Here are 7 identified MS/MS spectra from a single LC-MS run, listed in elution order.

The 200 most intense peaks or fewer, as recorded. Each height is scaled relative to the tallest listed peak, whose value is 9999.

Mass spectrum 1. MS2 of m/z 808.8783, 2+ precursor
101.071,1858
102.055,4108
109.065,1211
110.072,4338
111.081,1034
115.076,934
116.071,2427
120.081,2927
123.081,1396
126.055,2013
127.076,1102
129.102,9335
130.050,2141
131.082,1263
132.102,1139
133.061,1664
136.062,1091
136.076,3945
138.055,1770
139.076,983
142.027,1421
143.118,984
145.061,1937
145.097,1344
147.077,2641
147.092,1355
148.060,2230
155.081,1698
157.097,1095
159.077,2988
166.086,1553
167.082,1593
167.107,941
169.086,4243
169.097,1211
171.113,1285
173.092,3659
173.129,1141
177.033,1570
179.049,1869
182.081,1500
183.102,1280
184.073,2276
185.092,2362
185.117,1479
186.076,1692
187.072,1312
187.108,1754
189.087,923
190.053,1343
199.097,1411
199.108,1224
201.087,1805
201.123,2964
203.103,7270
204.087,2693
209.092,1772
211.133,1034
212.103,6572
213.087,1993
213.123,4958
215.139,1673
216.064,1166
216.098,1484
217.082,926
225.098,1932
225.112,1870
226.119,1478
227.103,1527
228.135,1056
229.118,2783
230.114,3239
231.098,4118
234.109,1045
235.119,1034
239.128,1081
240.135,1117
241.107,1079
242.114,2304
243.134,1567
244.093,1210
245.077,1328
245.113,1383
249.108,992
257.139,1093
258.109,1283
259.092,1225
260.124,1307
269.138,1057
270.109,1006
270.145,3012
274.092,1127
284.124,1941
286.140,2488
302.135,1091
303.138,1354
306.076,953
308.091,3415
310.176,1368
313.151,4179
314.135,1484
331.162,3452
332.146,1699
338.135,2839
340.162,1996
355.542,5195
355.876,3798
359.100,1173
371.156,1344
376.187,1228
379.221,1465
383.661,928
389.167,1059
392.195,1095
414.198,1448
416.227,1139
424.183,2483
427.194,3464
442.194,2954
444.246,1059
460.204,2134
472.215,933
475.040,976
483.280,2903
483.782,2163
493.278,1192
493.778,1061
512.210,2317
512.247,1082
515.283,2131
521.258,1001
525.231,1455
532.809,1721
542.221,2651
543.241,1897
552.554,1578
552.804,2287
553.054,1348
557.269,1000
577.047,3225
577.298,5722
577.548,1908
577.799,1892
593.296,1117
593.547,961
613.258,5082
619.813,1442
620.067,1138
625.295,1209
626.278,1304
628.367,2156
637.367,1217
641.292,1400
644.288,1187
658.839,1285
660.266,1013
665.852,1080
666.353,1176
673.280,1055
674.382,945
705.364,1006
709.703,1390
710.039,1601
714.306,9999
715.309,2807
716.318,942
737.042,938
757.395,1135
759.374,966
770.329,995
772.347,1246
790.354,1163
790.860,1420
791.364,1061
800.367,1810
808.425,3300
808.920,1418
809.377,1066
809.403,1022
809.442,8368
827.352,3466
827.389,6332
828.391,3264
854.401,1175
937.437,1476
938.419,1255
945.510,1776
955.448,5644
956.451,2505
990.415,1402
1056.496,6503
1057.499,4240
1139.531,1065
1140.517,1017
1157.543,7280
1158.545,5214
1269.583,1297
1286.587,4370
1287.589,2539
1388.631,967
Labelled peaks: imm Q 101.071 | imm E 102.055 | imm H 110.072 | a2 131.082 | b2 159.077 | y2-H2O 185.092 | y2 203.103 | b3-H2O 212.103 | b3 230.114 | int. SAT-H2O 242.114 | int. SAT 260.124 | int. ATE-H2O 284.124 | int. ATE 302.135 | b4-H2O 313.151 | int. TET-H2O 314.135 | b4 331.162 | int. TET 332.146 | y3 340.162 | int. SATE 389.167 | y8 2+ 414.198 | y4 427.194 | b5-H2O 442.194 | int. TTQL 444.246 | b5 460.204 | y5 542.221 | b6-H2O 543.241 | y6 613.258 | b7-H2O 644.288 | y7 714.306 | y7 isotope 715.309 | y7 2nd isotope 716.318 | b8-H2O 772.347 | b8 790.354 | b8 isotope 791.364 | p-NH3 2+ 800.367 | y8 827.389 | y8 isotope 828.391 | y9-H2O 937.437 | y9-NH3 938.419 | y9 955.448 | y9 isotope 956.451 | y10 1056.496 | y10 isotope 1057.499 | y11-H2O 1139.531 | y11-NH3 1140.517 | y11 1157.543 | y11 isotope 1158.545 | y12 1286.587 | y12 isotope 1287.589
Shortlist:
* ASATETTQLTADSHPS: almost certain, 99%
Protein: DnaJ homolog subfamily C member 5 (Dnajc5, P60904); Residues whose order the peaks leave open: A1-S2, P15-S16

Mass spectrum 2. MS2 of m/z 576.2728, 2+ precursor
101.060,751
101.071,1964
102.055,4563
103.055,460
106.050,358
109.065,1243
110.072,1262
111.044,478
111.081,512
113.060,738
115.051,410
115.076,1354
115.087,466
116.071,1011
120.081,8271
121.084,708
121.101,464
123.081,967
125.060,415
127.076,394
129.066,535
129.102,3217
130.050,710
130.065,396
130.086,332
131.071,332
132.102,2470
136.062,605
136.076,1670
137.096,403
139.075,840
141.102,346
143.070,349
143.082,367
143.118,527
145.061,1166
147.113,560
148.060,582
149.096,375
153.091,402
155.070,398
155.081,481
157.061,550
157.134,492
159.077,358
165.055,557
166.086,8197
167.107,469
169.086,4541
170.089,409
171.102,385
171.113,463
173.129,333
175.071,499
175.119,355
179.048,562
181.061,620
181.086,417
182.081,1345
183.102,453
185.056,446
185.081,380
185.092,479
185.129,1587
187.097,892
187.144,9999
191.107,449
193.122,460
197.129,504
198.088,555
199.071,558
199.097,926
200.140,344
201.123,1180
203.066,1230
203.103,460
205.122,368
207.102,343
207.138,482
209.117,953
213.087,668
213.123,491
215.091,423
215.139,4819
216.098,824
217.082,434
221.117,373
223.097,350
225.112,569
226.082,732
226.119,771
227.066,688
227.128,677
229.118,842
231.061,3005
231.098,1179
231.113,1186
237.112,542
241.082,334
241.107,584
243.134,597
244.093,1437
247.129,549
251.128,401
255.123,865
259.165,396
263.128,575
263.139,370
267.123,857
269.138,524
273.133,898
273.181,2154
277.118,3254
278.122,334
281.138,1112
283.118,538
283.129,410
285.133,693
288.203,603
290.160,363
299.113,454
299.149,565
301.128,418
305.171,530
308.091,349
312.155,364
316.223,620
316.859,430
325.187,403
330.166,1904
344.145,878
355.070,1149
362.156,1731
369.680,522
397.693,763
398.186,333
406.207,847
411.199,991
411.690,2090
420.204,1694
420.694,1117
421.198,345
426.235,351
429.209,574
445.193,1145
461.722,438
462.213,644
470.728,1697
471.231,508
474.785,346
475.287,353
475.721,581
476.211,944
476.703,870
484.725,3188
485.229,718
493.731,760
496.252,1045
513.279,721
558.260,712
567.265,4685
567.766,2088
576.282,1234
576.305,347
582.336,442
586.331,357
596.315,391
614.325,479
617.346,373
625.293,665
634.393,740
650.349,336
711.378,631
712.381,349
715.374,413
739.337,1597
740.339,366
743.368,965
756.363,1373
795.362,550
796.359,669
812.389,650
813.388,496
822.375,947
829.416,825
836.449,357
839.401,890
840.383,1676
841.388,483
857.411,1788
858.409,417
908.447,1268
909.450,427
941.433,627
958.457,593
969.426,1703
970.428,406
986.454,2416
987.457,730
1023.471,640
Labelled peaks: a1 101.071 | imm E 102.055 | imm F 120.081 | imm F isotope 121.084 | y1 166.086 | a2 216.098 | b2-H2O 226.082 | b2-NH3 227.066 | b2 244.093 | y2-H2O 277.118 | y2-H2O isotope 278.122 | b6-H2O 2+ 369.680 | y6 2+ 398.186 | b7-H2O 2+ 420.204 | b7-NH3 2+ 420.694 | b7-NH3 2+ isotope 421.198 | b7 2+ 429.209 | b8-H2O 2+ 484.725 | b8-H2O 2+ isotope 485.229 | b8 2+ 493.731 | b4-NH3 496.252 | b4 513.279 | p-H2O 2+ 567.265 | p-H2O 2+ isotope 567.766 | b5-NH3 625.293 | b6-NH3 739.337 | b6-NH3 isotope 740.339 | b6 756.363 | y6 795.362 | a7 829.416 | b7-H2O 839.401 | b7-NH3 840.383 | b7-NH3 isotope 841.388 | b7 857.411 | b7 isotope 858.409 | y7 908.447 | y7 isotope 909.450 | a8 958.457 | b8-NH3 969.426 | b8-NH3 isotope 970.428 | b8 986.454 | b8 isotope 987.457 | y8 1023.471
Shortlist:
* QDLRENTEF: almost certain, 99%
Protein: Neuron-specific calcium-binding protein hippocalcin (Hpca, P84075); Residues whose order the peaks leave open: E5-N6

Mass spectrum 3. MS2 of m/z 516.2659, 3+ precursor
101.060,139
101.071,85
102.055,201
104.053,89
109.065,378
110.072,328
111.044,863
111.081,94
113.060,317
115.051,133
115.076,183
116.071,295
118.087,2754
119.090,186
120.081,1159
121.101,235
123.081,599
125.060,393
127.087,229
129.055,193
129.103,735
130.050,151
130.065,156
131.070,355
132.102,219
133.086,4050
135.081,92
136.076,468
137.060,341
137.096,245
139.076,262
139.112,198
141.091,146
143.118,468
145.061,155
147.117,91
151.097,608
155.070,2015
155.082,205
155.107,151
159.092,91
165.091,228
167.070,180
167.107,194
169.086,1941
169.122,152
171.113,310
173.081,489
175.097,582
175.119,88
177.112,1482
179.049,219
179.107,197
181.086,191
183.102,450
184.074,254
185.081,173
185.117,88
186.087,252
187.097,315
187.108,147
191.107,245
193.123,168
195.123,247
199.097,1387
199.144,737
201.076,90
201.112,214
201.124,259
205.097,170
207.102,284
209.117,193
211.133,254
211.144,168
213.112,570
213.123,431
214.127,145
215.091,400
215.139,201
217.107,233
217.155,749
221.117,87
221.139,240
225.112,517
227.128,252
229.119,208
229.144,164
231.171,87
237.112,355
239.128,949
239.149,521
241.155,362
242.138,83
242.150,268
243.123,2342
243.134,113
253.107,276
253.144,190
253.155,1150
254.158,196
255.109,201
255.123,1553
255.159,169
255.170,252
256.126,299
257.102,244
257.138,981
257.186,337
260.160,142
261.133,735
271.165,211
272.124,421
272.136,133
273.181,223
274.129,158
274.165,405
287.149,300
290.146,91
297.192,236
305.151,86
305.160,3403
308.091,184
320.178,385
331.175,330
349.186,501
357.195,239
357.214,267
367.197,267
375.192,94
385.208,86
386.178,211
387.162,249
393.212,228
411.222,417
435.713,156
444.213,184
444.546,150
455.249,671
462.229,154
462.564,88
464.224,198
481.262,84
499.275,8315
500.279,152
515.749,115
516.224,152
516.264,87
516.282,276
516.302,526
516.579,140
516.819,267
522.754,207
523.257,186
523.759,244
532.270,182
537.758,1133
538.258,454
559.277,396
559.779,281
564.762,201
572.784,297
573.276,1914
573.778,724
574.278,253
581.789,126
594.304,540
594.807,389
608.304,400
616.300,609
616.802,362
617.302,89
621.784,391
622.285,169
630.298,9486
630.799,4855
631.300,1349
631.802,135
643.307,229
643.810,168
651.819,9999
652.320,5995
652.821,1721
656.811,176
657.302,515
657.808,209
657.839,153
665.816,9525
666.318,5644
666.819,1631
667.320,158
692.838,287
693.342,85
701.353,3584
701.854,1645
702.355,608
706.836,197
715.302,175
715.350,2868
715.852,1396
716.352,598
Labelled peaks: y1 118.087 | y1 isotope 119.090 | imm F 120.081 | b3-H2O 2+ 185.081 | y2-H2O 199.144 | y2 217.155 | b2-NH3 255.109 | b2 272.136 | y4-NH3 385.208 | b6 2+ 386.178 | b3 387.162 | b7 2+ 435.713 | b8 2+ 464.224 | p 3+ 516.264 | b9 2+ 537.758 | b9 2+ isotope 538.258 | b10-NH3 2+ 564.762 | b10 2+ 573.276 | b10 2+ isotope 573.778 | b10 2+ 2nd isotope 574.278 | b11-NH3 2+ 621.784 | b11-NH3 2+ isotope 622.285 | b11 2+ 630.298 | b11 2+ isotope 630.799 | b11 2+ 2nd isotope 631.300 | b11 2+ 3rd isotope 631.802 | b12-H2O 2+ 656.811 | b12-NH3 2+ 657.302 | b12-NH3 2+ isotope 657.808 | b12 2+ 665.816 | b12 2+ isotope 666.318 | b12 2+ 2nd isotope 666.819 | b12 2+ 3rd isotope 667.320 | b13-NH3 2+ 706.836 | b13 2+ 715.350 | b13 2+ isotope 715.852 | b13 2+ 2nd isotope 716.352
Shortlist:
* DRDNNRVGFANAVV: almost certain, 99%
Protein: Cathepsin D (Ctsd, P18242); Residues whose order the peaks leave open: D1-R2, N4-R6

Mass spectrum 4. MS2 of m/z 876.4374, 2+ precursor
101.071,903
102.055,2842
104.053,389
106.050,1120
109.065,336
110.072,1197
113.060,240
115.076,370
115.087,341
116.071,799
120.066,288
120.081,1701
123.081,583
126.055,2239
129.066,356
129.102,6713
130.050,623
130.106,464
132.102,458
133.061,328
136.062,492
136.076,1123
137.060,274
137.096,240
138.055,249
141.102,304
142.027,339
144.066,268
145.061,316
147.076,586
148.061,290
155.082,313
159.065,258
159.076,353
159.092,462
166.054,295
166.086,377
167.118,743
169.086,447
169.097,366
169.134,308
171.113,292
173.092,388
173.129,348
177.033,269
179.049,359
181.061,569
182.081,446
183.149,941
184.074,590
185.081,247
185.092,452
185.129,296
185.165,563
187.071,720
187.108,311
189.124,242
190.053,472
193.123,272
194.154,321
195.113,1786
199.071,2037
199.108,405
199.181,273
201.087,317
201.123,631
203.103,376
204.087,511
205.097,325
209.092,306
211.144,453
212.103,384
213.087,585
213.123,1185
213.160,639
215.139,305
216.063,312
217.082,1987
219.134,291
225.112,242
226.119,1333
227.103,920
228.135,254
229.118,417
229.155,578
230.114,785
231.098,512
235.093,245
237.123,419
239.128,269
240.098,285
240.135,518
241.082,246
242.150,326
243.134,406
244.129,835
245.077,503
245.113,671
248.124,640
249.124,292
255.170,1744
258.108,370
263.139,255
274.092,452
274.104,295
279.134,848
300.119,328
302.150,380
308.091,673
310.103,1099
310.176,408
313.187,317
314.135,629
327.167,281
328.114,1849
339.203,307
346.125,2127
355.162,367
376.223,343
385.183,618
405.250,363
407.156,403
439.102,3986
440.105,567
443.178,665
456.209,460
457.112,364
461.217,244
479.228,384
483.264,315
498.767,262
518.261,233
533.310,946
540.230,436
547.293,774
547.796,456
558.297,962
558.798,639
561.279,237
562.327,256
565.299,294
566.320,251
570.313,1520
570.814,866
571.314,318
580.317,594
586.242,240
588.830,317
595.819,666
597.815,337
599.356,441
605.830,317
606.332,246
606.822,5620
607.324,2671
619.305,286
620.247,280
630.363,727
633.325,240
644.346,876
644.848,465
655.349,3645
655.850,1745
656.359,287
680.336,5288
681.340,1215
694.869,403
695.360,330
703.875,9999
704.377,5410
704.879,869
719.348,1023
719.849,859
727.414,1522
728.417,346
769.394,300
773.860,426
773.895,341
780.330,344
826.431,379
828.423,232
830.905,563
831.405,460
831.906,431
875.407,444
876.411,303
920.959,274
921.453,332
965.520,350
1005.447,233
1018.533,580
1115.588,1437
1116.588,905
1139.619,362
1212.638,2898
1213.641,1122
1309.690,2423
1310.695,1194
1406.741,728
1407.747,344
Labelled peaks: imm Q 101.071 | a1 102.055 | imm H 110.072 | y1 120.066 | b1 130.050 | int. PP-CO 167.118 | int. PT-CO 171.113 | int. PL-CO 183.149 | int. PP 195.113 | b2-H2O 199.071 | int. PT 199.108 | int. EP-H2O 209.092 | int. PL 211.144 | b2 217.082 | int. QP 226.119 | int. EP 227.103 | y2-H2O 230.114 | y2-NH3 231.098 | int. LQ 242.150 | y2 248.124 | int. SEP 314.135 | b3-H2O 328.114 | int. PLQ 339.203 | b3 346.125 | y3 385.183 | int. PPPL 405.250 | b4 443.178 | int. PPPLQ 533.310 | b5 540.230 | y10 2+ 558.297 | y10 2+ isotope 558.798 | int. PPTHQ 561.279 | y11-H2O 2+ 597.815 | int. PPPPPL 599.356 | y11 2+ 606.822 | y11 2+ isotope 607.324 | int. PPPPLQ 630.363 | y12 2+ 655.349 | y12 2+ isotope 655.850 | y6 680.336 | y6 isotope 681.340 | y13-H2O 2+ 694.869 | y13-NH3 2+ 695.360 | y13 2+ 703.875 | y13 2+ isotope 704.377 | y13 2+ 2nd isotope 704.879 | y9 1018.533 | y10 1115.588 | y10 isotope 1116.588 | y11 1212.638 | y11 isotope 1213.641 | y12 1309.690 | y12 isotope 1310.695 | y13 1406.741 | y13 isotope 1407.747
Shortlist:
* (ac)-SSEPPPPPLQPPTHQT: almost certain, 99%
Protein: Calcium-regulated heat stable protein 1 (Carhsp1, Q9CR86); Residues whose order the peaks leave open: P8-Q10, P11-T13

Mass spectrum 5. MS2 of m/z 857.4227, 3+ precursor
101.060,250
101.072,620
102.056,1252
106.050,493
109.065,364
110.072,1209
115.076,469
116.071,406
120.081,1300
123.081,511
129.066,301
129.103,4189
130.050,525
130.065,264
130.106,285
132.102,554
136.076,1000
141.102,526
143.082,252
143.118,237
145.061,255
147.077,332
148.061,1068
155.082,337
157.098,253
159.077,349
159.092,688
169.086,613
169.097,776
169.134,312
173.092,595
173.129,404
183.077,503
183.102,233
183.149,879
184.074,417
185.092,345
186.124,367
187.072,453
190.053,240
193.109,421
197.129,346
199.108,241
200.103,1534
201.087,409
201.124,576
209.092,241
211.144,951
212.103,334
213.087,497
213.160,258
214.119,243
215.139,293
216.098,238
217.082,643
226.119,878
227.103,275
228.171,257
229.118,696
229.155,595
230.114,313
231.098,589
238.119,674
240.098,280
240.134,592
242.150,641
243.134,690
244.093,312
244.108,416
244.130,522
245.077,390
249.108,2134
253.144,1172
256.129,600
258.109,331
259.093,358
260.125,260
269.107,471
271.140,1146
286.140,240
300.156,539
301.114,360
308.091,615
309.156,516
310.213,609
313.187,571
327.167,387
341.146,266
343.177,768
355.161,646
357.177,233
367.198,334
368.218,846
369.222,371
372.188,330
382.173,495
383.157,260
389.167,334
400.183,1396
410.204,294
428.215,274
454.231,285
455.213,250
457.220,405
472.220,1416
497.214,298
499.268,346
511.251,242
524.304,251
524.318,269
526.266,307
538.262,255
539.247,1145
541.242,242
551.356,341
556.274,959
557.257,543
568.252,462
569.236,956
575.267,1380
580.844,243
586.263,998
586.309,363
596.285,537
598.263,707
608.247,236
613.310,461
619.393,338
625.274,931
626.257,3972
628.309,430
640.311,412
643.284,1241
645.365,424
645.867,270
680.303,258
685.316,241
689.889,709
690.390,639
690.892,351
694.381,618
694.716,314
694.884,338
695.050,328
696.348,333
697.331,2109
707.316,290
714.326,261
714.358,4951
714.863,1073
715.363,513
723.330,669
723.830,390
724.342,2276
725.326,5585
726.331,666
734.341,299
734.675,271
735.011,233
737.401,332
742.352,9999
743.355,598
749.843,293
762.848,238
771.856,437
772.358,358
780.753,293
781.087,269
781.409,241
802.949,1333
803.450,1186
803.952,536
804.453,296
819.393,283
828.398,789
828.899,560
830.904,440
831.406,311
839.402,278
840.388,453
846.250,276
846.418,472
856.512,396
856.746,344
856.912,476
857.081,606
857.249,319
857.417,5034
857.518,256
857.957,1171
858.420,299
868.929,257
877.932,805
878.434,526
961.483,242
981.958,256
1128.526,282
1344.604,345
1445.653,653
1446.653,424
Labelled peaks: imm Q 101.072 | imm E 102.056 | y1-H2O 130.050 | y1 148.061 | b2-NH3 183.077 | b2 200.103 | y2-H2O 231.098 | y2 249.108 | b3 313.187 | y4-H2O 389.167 | b5-NH3 511.251 | y6-H2O 557.257 | y6 575.267 | y7-H2O 685.316 | b13-H2O 2+ 714.326 | b13 2+ 723.330 | b13 2+ isotope 723.830 | b14-H2O 2+ 762.848 | b14 2+ 771.856 | b14 2+ isotope 772.358 | b15-H2O 2+ 819.393 | b15 2+ 828.398 | b15 2+ isotope 828.899 | b16-H2O 2+ 868.929 | b16 2+ 877.932 | b16 2+ isotope 878.434 | b10 1128.526 | b12 1344.604 | b13 1445.653 | b13 isotope 1446.653
Shortlist:
* AQLQSDEREATDTPIVIQPASATE: highly likely, 90%
Protein: DnaJ homolog subfamily C member 5 (Dnajc5, P60904); Residues whose order the peaks leave open: A1-Q2, Q4-A10, T11-D12, I17-Q18, P19-A22

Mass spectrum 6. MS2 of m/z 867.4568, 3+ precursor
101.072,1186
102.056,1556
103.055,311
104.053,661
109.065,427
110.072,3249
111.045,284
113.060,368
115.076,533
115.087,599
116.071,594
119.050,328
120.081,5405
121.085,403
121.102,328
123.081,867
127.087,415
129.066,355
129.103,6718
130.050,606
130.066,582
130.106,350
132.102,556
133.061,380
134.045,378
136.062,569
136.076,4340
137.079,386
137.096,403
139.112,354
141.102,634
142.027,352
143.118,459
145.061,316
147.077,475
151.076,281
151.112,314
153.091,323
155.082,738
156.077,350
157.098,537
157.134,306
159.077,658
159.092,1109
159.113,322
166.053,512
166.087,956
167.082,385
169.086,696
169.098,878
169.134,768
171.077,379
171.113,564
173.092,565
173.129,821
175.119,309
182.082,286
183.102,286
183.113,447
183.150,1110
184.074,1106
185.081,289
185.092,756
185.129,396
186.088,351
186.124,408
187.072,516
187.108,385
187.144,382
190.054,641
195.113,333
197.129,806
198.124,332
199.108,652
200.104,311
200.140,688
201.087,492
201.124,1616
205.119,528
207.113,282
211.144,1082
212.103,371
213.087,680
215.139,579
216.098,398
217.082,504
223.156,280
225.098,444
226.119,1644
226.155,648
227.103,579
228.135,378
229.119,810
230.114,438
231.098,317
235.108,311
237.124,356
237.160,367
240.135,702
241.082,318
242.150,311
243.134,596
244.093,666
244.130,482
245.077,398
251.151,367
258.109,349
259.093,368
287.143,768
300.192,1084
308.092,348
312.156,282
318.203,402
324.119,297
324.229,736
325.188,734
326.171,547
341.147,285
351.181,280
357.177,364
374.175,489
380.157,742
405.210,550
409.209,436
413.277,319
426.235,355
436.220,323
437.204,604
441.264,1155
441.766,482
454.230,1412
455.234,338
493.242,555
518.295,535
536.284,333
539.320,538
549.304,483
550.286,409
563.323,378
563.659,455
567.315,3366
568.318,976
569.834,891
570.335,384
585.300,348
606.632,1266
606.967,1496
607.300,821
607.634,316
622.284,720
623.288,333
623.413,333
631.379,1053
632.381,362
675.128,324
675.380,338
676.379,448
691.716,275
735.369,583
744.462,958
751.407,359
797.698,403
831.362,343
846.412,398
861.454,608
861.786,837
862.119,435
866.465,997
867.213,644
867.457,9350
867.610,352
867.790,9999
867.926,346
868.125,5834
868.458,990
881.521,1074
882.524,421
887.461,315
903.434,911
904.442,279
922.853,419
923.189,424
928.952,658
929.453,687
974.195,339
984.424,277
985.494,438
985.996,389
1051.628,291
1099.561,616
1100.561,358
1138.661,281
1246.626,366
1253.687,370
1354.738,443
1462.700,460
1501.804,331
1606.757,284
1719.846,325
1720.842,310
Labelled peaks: imm E 102.056 | imm M 104.053 | imm H 110.072 | imm F 120.081 | imm F isotope 121.085 | y1-H2O 130.050 | a2 157.134 | b2 185.129 | y2-H2O 231.098 | y3 405.210 | y7 2+ 441.264 | y7 2+ isotope 441.766 | y4 518.295 | b11 2+ 550.286 | y10 2+ 569.834 | y10 2+ isotope 570.335 | y5 631.379 | y5 isotope 632.381 | y6 744.462 | y13 2+ 751.407 | b8 846.412 | p-H2O 3+ 861.454 | p-H2O 3+ isotope 861.786 | p-H2O 3+ 2nd isotope 862.119 | p 3+ 867.457 | p 3+ isotope 867.790 | p 3+ 2nd isotope 868.125 | p 3+ 3rd isotope 868.458 | y7 881.521 | y7 isotope 882.524 | b9 903.434 | b9 isotope 904.442 | b18 2+ 928.952 | b18 2+ isotope 929.453 | b19 2+ 985.494 | b19 2+ isotope 985.996 | y9 1051.628 | b11 1099.561 | b11 isotope 1100.561 | y10 1138.661 | b12 1246.626 | y11 1253.687 | y12 1354.738 | b14 1462.700 | y13 1501.804 | b16 1606.757 | b17 1719.846 | b17 isotope 1720.842
Shortlist:
* ALRTGEMSGPVFTDSGIHIILRTE: highly likely, 90%
Protein: Peptidyl-prolyl cis-trans isomerase NIMA-interacting 1 (Pin1, Q9QUR7); Residues whose order the peaks leave open: A1-L2, R3-S8, P10-V11, R22-E24

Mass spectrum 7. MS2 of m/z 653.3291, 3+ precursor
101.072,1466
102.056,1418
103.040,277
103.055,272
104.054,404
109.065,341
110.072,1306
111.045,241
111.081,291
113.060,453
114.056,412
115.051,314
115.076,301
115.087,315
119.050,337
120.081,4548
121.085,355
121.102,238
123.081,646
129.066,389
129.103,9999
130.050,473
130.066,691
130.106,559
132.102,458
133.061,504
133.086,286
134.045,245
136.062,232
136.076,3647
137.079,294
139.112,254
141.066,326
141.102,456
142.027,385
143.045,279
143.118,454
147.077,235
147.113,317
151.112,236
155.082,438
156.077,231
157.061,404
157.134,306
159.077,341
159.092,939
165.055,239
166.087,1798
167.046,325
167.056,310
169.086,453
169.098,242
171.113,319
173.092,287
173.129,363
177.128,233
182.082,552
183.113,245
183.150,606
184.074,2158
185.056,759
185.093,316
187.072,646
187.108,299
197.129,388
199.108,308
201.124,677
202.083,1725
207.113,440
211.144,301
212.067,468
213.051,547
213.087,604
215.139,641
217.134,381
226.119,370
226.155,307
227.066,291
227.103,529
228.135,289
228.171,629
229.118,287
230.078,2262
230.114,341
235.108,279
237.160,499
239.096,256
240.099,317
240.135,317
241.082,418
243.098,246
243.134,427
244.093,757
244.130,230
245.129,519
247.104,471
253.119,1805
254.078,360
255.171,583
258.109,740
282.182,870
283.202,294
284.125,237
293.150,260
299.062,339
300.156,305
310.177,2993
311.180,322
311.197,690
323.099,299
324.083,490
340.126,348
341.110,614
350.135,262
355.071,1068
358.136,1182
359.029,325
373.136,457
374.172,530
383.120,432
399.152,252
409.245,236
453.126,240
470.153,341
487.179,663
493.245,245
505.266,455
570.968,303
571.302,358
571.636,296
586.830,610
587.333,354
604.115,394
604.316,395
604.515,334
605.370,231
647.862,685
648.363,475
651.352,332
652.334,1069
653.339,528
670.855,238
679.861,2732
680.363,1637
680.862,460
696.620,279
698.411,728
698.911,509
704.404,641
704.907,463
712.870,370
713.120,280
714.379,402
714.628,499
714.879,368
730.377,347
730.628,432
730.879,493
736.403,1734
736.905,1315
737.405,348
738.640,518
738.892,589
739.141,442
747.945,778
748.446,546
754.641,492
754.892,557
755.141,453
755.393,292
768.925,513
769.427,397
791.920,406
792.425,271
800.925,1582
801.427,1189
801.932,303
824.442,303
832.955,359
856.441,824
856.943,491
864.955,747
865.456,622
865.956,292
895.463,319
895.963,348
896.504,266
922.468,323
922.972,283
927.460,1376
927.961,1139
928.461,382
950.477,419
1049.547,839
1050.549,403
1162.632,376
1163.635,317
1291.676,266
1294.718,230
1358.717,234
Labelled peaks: imm Q 101.072 | imm E 102.056 | imm M 104.054 | imm Y 136.076 | imm Y isotope 137.079 | y2-NH3 2+ 147.077 | y1 182.082 | a2 202.083 | b2-H2O 212.067 | b2-NH3 213.051 | b2 230.078 | y2-NH3 293.150 | int. ELG 300.156 | y2 310.177 | y2 isotope 311.180 | b3-H2O 340.126 | b3-NH3 341.110 | int. GEY 350.135 | b3 358.136 | int. DQE 373.136 | y3 409.245 | b4-NH3 470.153 | b4 487.179 | y9 2+ 586.830 | y9 2+ isotope 587.333 | y5-CH4SO 605.370 | y11-CH4SO 2+ 647.862 | y11-CH4SO 2+ isotope 648.363 | y10 2+ 651.352 | y11-H2O 2+ 670.855 | y11 2+ 679.861 | y11 2+ isotope 680.363 | y11 2+ 2nd isotope 680.862 | y12-CH4SO 2+ 704.404 | y12-CH4SO 2+ isotope 704.907 | y12 2+ 736.403 | y12 2+ isotope 736.905 | y12 2+ 2nd isotope 737.405 | y13-CH4SO 2+ 768.925 | y13-CH4SO 2+ isotope 769.427 | y13-H2O 2+ 791.920 | y13-H2O 2+ isotope 792.425 | y13 2+ 800.925 | y13 2+ isotope 801.427 | y13 2+ 2nd isotope 801.932 | y14-CH4SO 2+ 832.955 | y14-NH3 2+ 856.441 | y14-NH3 2+ isotope 856.943 | y14 2+ 864.955 | y14 2+ isotope 865.456 | y14 2+ 2nd isotope 865.956 | y7 896.504 | y15 2+ 922.468 | y15 2+ isotope 922.972 | y11-CH4SO 1294.718 | y11 1358.717
Shortlist:
* NDQELGEYLARM(ox)LVKY: highly likely, 90%
Protein: Secretogranin-2 (Scg2, Q03517); Residues whose order the peaks leave open: Y8-L9, A10-L13

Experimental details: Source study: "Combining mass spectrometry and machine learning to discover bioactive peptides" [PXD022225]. The biological material was derived from Mus musculus. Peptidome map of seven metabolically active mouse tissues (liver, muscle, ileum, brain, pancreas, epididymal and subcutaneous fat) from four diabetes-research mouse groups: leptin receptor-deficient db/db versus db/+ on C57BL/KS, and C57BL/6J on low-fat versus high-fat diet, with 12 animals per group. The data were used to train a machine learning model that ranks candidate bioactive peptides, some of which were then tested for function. Sample details: material: brain; strain: C57BL/KS; genotype: Lepr db/+; health: lean control; time: age 15 weeks. These peptides were analyzed without prior protease digestion. Frag. method: HCD.